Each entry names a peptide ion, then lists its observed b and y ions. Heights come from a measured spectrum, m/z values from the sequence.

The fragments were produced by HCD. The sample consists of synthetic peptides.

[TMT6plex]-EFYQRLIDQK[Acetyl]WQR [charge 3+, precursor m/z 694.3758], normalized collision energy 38
175.119; 43% "y1"
303.178; 5% "y2"
359.213; 18% "b1"
477.256; 25% "b5^2"
489.257; 11% "y3"
506.281; 23% "b2"
533.798; 4% "b6^2"
590.340; 8% "b7^2"
647.853; 100% "b8^2"
659.362; 11% "y4"
669.345; 25% "b3"
711.883; 15% "b9^2"
787.421; 68% "y5"
788.423; 33% "y11^2"
796.935; 33% "b10^2"
861.957; 16% "y12^2"
889.975; 7% "b11^2"
902.448; 26% "y6"
953.504; 4% "b5"
954.004; 11% "b12^2"
1015.532; 12% "y7"
1128.616; 10% "y8"

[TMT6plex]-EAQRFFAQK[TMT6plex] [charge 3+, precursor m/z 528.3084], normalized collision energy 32
252.671; 3% "y2^2"
288.189; 2% "y3^2"
357.708; 22% "b4^2"
359.213; 11% "b1"
361.724; 2% "y4^2"
376.276; 28% "y1"
430.250; 9% "b2"
431.243; 4% "b5^2"
504.334; 25% "y2"
504.777; 5% "b6^2"
540.295; 3% "b7^2"
558.308; 8% "b3"
575.371; 27% "y3"
604.325; 5% "b8^2"
612.856; 11% "y8^2"
714.410; 100% "b4"
722.440; 10% "y4"
869.508; 6% "y5"

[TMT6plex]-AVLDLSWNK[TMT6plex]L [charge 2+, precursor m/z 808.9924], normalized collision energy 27
301.207; 30% "b1"
400.276; 34% "b2"
489.360; 8% "y2"
513.360; 25% "b3"
603.403; 19% "y3"
628.387; 85% "b4"
741.471; 21% "b5"
743.445; 100% "b9^2"
789.482; 19% "y4"
828.503; 22% "b6"
876.514; 31% "y5"
989.598; 70% "y6"
1014.582; 7% "b7"
1104.625; 22% "y7"
1217.709; 20% "y8"
1316.778; 17% "y9"

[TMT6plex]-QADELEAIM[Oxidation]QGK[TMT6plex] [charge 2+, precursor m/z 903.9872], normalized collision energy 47
358.229; 74% "b1"
376.276; 22% "y1"
429.266; 24% "b2"
433.297; 28% "y2"
544.293; 100% "b3"
561.356; 12% "y3"
673.335; 64% "b4"
786.419; 22% "b5"
915.462; 35% "b6"
986.499; 16% "b7"
1099.583; 2% "b8"

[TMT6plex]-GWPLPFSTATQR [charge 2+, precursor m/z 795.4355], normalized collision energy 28
175.119; 14% "y1"
287.192; 26% "b1"
303.178; 2% "y2"
404.225; 1% "y3"
454.235; 3% "y8^2"
473.271; 100% "b2"
475.262; 2% "y4"
570.324; 4% "b3"
576.310; 2% "y5"
652.343; 7% "y11^2"
663.342; 3% "y6"
683.408; 39% "b4"
810.410; 2% "y7"
907.463; 34% "y8"
927.529; 5% "b6"
1014.561; 3% "b7"
1020.547; 4% "y9"
1115.609; 2% "b8"
1117.600; 82% "y10"
1186.646; 4% "b9"
1287.693; 3% "b10"
1303.679; 6% "y11"
1415.752; 4% "b11"

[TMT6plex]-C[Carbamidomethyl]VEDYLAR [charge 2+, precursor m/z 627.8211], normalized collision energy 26
175.119; 22% "y1"
390.201; 4% "b1"
489.269; 4% "b2"
522.303; 100% "y4"
618.312; 19% "b3"
637.330; 8% "y5"
733.339; 98% "b4"
865.441; 9% "y7"
896.402; 15% "b5"
1009.486; 16% "b6"
1080.523; 17% "b7"

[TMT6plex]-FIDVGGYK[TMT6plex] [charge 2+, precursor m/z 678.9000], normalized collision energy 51
376.276; 24% "y1"
377.239; 100% "b1"
490.323; 21% "b2"
539.339; 8% "y2"
596.361; 7% "y3"
605.350; 94% "b3"
653.382; 12% "y4"
704.418; 5% "b4"
752.450; 5% "y5"
761.440; 5% "b5"
818.461; 1% "b6"
867.477; 2% "y6"

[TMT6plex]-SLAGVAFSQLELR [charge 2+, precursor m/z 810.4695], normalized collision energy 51
175.119; 67% "y1"
288.203; 39% "y2"
317.202; 88% "b1"
417.246; 3% "y3"
430.286; 40% "b2"
501.323; 39% "b3"
558.345; 100% "b4"
657.413; 56% "b5"
728.450; 40% "b6"
745.420; 2% "y6"
875.519; 5% "b7"
892.489; 2% "y7"
962.551; 2% "b8"
963.526; 1% "y8"

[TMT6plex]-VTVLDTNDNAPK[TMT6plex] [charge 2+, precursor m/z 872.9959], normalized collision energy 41
329.239; 46% "b1"
376.276; 21% "y1"
430.286; 57% "b2"
473.328; 100% "y2"
529.355; 36% "b3"
544.366; 13% "y3"
642.439; 19% "b4"
658.409; 14% "y4"
757.466; 36% "b5"
773.435; 4% "y5"
858.513; 4% "b6"
887.478; 3% "y6"
972.556; 3% "b7"
988.526; 5% "y7"
1087.583; 11% "b8"
1103.553; 2% "y8"
1201.626; 7% "b9"
1216.637; 2% "y9"
1272.663; 2% "b10"
1416.753; 1% "y11"

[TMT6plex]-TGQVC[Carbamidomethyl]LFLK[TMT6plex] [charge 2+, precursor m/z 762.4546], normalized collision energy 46
331.218; 26% "b1"
376.276; 48% "y1"
388.239; 36% "b2"
489.360; 24% "y2"
516.298; 100% "b3"
597.349; 2% "y8^2"
615.366; 37% "b4"
636.428; 17% "y3"
749.512; 7% "y4"
775.397; 54% "b5"
888.481; 19% "b6"
909.543; 6% "y5"
1035.549; 8% "b7"